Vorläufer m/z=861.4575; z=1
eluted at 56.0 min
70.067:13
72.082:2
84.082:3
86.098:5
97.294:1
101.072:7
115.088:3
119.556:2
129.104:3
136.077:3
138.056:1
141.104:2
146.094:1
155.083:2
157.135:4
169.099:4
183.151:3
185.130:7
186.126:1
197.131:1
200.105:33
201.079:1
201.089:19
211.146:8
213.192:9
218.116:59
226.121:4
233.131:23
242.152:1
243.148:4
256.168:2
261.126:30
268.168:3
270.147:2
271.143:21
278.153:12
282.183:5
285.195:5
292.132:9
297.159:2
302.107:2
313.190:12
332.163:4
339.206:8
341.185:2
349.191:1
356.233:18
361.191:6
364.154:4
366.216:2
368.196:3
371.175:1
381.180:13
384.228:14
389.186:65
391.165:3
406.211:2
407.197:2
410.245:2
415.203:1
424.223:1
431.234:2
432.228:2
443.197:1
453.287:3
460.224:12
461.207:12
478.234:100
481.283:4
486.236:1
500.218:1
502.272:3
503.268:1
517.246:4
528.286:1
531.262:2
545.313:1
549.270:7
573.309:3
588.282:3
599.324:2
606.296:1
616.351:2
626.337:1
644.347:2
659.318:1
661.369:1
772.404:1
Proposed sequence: ALAGAPYQA
How sure: 0.99
Theoretical neutral mass: 860.4392 Da
Precursor error: +12.8 ppm
Explained intensity: 63%
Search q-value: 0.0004
From protein: D-3-phosphoglycerate dehydrogenase (PHGDH, O43175)
Position in protein: 426-434
Species: Homo sapiens
Measured neutral mass: 860.450 Da
Assignments: 478.234 -> y4, 389.186 -> internal PYQ, 218.116 -> y2, 200.105 -> y2-H2O, 356.233 -> a5, 384.228 -> b5, 70.067 -> immonium P, 381.180 -> y3, 313.190 -> b4, 461.207 -> y4-NH3, 460.224 -> y4-H2O, 101.072 -> immonium Q, 549.270 -> y5, 185.130 -> b2, 285.195 -> a4, 86.098 -> immonium L/I, 481.283 -> b6, 157.135 -> a2, 226.121 -> internal GAP, 332.163 -> internal APY, 136.077 -> immonium Y, 453.287 -> a6, 616.351 -> a7, 644.347 -> b7, 297.159 -> internal AGAP, 256.168 -> b3, 366.216 -> b5-H2O, 772.404 -> b8, 242.152 -> internal LAG, 626.337 -> b7-H2O, 606.296 -> y6

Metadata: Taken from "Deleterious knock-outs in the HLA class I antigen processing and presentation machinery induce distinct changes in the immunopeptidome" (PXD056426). Species of origin: Homo sapiens. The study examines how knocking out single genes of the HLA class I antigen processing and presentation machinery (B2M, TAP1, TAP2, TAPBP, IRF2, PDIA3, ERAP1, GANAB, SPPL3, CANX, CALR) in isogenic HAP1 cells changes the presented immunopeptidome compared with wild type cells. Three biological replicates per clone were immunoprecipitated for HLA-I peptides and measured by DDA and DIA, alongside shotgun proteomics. Conditions of this sample: strain: HAP1; material: cultured cells; extract: HLA class I immunopeptides (W6/32 immunoprecipitation). Data were acquired on peptides that had not been treated with a protease. The spectra come from Q Exactive HF, and fragmentation was by HCD.